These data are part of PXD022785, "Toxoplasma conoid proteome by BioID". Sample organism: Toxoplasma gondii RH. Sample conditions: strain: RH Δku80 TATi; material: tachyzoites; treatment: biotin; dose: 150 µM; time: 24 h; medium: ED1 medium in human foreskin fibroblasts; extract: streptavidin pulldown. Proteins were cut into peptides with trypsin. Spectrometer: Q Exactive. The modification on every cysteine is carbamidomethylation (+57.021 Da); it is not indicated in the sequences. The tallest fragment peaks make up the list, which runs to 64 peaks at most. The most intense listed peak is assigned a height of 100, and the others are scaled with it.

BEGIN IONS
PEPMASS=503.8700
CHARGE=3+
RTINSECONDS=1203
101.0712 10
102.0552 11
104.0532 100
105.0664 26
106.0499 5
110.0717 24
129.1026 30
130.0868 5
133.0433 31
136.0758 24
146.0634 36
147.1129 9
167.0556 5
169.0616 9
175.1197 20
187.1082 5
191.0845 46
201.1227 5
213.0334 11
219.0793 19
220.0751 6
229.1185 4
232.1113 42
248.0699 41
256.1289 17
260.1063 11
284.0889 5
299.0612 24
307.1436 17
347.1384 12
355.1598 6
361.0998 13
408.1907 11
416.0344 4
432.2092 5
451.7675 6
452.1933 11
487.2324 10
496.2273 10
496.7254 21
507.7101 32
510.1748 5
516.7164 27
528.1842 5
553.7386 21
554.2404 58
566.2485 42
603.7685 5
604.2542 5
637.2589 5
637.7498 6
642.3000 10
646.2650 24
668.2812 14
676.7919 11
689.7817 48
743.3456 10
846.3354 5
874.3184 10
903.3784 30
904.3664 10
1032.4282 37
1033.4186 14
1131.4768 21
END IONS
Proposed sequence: MSCVECTHPTCK [0.99]
Modified residues: only the fixed ones
Monoisotopic mass: 1508.5880 Da
Precursor mass error: +0.1 ppm
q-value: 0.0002
Order not shown by the fragments: H8-P9
Ion assignments: 147.1129 y1+ +K, 307.1436 y2+ +C, 408.1907 y3+ +T, 642.3000 y5+ +HP, 743.3456 y6+ +T, 903.3784 y7+ +C, 452.1933 y7++, 1032.4282 y8+ +E, 516.7164 y8++, 1131.4768 y9+ +V, 566.2485 y9++, 646.2650 y10++ +C, 689.7817 y11++ +S, 219.0793 b2+ +MS, 129.1026 y1-H2O+, 130.0868 y1-NH3+, 487.2324 y4-H2O+, 507.7101 y8-H2O++, 637.2589 y10-H2O++, 637.7498 y10-NH3++, 361.0998 b3-H2O+, 191.0845 a2+, 201.1227 internal VE-CO, 220.0751 internal SC-CO, 229.1185 internal VE, 232.1113 internal CV-CO, 248.0699 internal SC, 260.1063 internal CV, 347.1384 internal SCV, 528.1842 internal ECTH, 102.0552 E immonium, 104.0532 M immonium, 110.0717 H immonium, 133.0433 C(cam) immonium